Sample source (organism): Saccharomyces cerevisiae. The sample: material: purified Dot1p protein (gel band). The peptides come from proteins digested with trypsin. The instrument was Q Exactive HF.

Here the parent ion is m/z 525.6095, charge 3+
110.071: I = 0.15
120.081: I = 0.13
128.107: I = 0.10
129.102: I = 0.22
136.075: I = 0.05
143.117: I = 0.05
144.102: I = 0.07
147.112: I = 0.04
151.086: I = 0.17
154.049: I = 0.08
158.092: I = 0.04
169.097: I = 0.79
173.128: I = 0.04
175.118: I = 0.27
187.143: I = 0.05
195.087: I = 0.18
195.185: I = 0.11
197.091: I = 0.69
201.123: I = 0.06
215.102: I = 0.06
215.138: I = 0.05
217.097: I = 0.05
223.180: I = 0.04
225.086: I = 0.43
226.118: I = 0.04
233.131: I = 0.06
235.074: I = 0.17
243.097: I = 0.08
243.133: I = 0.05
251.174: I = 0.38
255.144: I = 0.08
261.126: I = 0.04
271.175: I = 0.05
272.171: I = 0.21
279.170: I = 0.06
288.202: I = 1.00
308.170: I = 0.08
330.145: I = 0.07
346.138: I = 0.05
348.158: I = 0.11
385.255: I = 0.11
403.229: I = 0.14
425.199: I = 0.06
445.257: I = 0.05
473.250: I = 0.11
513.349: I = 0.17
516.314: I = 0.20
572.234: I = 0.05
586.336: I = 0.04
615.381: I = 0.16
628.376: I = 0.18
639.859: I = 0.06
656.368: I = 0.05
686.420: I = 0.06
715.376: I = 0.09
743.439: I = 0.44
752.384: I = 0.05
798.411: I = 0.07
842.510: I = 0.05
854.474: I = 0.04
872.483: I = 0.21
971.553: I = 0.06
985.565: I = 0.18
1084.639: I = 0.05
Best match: [+42.0106]-AEISM[+15.9949]LEGAVLDIR
Conf.: likely, 80%
Could also be: something else (unlikely, 20%)
Peak identities: {"y1-NH3": 158.092, "y1": 175.118, "a2": 215.102, "b2-H2O": 225.086, "b2": 243.097, "y2-NH3": 271.175, "y2": 288.202, "internal ISM[+15.9949]-H2O": 330.145, "internal ISM[+15.9949]": 348.158, "y3": 403.229, "b4-H2O": 425.199, "y4": 516.314, "b5-H2O": 572.234, "y5": 615.381, "y6": 686.420, "y7": 743.439, "y8-H2O": 854.474, "y8": 872.483, "y9": 985.565}